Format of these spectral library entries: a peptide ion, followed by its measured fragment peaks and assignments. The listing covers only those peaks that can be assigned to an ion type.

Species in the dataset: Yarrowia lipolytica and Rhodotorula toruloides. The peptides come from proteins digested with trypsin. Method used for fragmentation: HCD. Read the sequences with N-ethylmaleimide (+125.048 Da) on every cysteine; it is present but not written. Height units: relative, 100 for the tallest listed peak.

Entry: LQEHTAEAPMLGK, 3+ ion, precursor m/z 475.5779
110.07 33 immonium H
129.10 15 y1-H2O
130.09 8 y1-NH3
147.11 16 y1
204.13 41 y2
225.12 10 b2-NH3
229.10 14 int PM
242.15 18 b2
249.10 10 int EH-H2O
267.11 16 int EH
273.16 68 y5++
296.15 9 b5-H2O++
317.22 32 y3
342.18 9 int PML
405.19 13 b7++
448.26 18 y4
469.58 13 prec-H2O+++
508.25 10 b4
518.77 22 y10-H2O++
527.77 25 y10++
545.31 100 y5
583.29 35 y11-H2O++
592.29 23 y11++
609.30 9 b5
616.35 36 y6
647.32 91 y12-H2O++
647.81 89 y12-NH3++
656.33 54 y12++
680.34 12 b6
745.39 38 y7
809.38 31 b7
816.43 34 y8
880.42 24 b8
917.47 38 y9
Probability: 0.99

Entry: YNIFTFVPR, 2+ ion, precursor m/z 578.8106
120.08 14 immonium F
136.08 39 immonium Y
175.12 3 y1
200.14 4 int NI-CO
228.13 3 int NI
233.16 3 int IF-CO
249.12 2 int FT
250.12 7 a2
255.15 5 y2-NH3
261.09 12 b2-NH3
261.16 2 int IF
272.17 14 y2
278.11 85 b2
363.20 2 a3
371.24 9 y3
374.17 7 b3-NH3
374.71 1 y6-H2O++
391.20 14 b3
431.25 3 y7-H2O++
510.27 2 a4
518.31 20 y4
538.26 2 b4
569.81 2 prec-H2O++
570.30 2 prec-NH3++
619.36 58 y5
748.41 5 y6-H2O
766.42 100 y6
861.50 2 y7-H2O
879.51 54 y7
993.55 10 y8
Probability: 0.99